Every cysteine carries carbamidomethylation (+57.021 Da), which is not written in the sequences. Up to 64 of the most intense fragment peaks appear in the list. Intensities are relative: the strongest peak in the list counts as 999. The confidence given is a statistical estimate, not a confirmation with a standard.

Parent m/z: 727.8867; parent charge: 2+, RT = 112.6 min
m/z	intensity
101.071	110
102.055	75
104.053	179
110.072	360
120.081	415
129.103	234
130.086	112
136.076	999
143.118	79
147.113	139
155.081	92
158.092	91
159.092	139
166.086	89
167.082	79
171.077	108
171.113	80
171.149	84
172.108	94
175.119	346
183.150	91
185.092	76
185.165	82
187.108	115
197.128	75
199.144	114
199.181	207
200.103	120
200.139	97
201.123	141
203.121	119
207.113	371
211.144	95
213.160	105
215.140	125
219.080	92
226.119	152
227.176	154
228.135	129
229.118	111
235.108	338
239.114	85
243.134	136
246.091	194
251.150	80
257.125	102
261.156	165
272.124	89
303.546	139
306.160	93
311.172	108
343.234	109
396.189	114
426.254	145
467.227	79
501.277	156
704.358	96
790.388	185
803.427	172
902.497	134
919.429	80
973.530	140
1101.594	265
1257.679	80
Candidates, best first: {"YAATWFVELLNK": 0.90}
Mods: none
Chemical formula: C71H103N15O18
Calculated monoisotopic mass: 1453.7606 Da
Matched intensity: 31%
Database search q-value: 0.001
Matched peaks: {"imm(E)": 102.06, "imm(F)": 120.08, "y1-H2O": 129.10, "y1-NH3": 130.09, "imm(Y)": 136.08, "y1": 147.11, "imm(W)": 159.09, "a2": 207.11, "b2": 235.11, "y2": 261.16}

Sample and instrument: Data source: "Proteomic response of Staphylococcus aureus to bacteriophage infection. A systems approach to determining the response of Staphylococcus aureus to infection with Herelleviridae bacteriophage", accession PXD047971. This one is from Staphylococcus aureus. Conditions of this sample: strain: SA191REV (sequence type 239); material: cells; medium: LB. Proteolytic enzyme: trypsin. The instrument used was Q Exactive HF.